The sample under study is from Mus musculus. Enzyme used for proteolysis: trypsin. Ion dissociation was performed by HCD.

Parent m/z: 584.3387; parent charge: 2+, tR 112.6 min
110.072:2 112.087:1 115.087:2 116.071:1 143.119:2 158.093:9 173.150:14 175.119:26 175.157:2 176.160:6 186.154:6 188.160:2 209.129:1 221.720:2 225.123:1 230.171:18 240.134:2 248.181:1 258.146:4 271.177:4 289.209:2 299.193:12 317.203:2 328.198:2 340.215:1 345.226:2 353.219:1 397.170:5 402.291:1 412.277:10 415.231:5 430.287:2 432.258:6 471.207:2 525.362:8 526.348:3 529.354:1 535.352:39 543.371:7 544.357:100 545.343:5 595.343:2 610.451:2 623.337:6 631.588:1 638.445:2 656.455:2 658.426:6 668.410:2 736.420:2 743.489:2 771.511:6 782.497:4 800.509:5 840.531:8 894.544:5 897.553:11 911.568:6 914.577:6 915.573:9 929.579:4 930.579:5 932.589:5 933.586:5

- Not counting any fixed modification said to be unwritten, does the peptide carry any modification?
  Yes. Modification(s): a TMT 6/10/11-plex tag on the N-terminus and phosphorylation on S1.

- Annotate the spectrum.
  535.352 = prec-H3PO4^2 | 175.119 = y1 | 230.171 = intact tag | 412.277 = b2-H3PO4 | 158.093 = y1-NH3 | 525.362 = b3-H3PO4 | 658.426 = y6 | 432.258 = y4 | 623.337 = b3 | 771.511 = y7 | 545.343 = y5 | 397.170 = b1 | 415.231 = y4-NH3 | 258.146 = LSG internal | 782.497 = b6-H3PO4 | 271.177 = y2-NH3 | 240.134 = LSG-H2O internal | 345.226 = y3 | 638.445 = b4-H3PO4 | 328.198 = y3-NH3 | 736.420 = b4 | 595.343 = a3 | 112.087 = immonium R-NH3

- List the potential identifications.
  (tmt)-S(ph)LLLSGLR
Estimated confidence: 0.99
Other contenders: none found